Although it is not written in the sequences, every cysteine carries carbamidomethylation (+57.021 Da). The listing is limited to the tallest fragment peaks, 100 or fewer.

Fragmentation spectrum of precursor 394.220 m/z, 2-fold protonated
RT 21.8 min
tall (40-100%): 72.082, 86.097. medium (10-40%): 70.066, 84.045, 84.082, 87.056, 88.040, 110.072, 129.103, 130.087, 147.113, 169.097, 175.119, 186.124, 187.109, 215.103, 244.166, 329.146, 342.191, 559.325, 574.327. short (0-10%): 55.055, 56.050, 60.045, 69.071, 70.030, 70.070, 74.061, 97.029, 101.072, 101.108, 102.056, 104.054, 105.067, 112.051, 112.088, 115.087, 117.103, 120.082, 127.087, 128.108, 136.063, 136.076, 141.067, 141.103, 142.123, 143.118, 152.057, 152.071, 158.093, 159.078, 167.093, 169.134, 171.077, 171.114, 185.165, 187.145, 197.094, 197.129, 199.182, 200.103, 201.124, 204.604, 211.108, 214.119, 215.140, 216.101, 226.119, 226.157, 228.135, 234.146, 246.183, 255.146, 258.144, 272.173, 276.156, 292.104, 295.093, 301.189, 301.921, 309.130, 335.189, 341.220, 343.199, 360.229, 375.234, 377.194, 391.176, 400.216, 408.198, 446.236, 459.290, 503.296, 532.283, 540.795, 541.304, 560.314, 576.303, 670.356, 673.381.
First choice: NVDVNVK (99%)
Mods: none | Molecular formula: C33H58N10O12 | Intensity explained: 37% | Species: Homo sapiens | Residues the ladder does not order: none
Assignments:
* 72.082 = immonium V
* 84.082 = immonium K-NH3
* 87.056 = a1
* 88.040 = immonium D
* 101.108 = immonium K
* 129.103 = y1-H2O
* 130.087 = y1-NH3
* 147.113 = y1
* 186.124 = a2
* 197.094 = b2-NH3
* 214.119 = b2
* 246.183 = y2
* 329.146 = b3
* 343.199 = y3-NH3
* 360.229 = y3
* 459.290 = y4
* 574.327 = y5
* 673.381 = y6

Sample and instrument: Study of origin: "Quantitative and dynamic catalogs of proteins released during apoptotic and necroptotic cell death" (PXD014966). Source organism: Homo sapiens. Urea denaturation and sonication, DTT reduction, iodoacetamide alkylation, LysC/trypsin overnight digestion, C18 StageTip cleanup; label-free LC-MS/MS on Orbitrap instruments. Recorded for this sample: time: 1 h; method: label-free. Protein cleavage by trypsin. MS2 fragmentation method: HCD.